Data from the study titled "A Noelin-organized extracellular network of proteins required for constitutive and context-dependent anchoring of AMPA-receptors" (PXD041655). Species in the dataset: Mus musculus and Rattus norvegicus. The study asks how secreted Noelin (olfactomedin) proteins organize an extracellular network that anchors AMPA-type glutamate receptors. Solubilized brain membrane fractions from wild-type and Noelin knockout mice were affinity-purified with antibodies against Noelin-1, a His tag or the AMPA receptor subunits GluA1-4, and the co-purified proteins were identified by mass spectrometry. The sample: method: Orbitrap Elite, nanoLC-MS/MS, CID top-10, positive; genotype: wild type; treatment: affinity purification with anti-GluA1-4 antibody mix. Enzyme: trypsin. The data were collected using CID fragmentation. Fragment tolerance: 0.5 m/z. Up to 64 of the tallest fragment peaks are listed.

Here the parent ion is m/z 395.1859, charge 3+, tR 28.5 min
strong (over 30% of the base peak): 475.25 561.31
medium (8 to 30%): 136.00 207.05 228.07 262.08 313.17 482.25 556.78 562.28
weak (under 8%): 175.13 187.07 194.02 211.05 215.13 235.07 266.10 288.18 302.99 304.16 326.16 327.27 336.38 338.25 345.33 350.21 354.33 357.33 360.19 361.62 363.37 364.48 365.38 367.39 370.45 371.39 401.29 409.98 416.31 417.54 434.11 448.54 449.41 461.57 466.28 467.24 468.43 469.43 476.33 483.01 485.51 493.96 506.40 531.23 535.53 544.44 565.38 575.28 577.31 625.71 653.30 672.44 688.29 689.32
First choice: AYDRFPGDSR, almost certain
Mods: none
Molecular formula: C51H74N16O17
Theoretical neutral mass: 1182.5418 Da
Precursor error: -5.0 ppm
Cleavages seen: 7 of 9
Residues whose order the peaks leave open: R4-F5, G7-D8
Peak annotations: 475.25: y8++, 207.05: a2+, 556.78: y9++, 262.08: y2+, 136.00: imm. Y, 531.23: y5+, 266.10: y5++, 434.11: y4+, 175.13: y1+, 235.07: b2+, 653.30: b5+, 350.21: b3+